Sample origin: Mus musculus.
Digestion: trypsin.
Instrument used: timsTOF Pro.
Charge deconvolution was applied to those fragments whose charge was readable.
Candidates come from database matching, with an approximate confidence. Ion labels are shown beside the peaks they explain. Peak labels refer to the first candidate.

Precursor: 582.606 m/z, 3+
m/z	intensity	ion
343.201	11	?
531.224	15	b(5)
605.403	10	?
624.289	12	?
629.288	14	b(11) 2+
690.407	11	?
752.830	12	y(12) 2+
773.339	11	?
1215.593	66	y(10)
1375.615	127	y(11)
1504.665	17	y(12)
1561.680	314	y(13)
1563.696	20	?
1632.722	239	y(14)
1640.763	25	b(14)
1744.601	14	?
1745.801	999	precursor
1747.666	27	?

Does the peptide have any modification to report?
Yes; carbamidomethylation on C5 and hydroxyisobutyrylation on K8.

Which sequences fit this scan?
LAGEC(cam)GGK(hib)NFHFVHS - 90%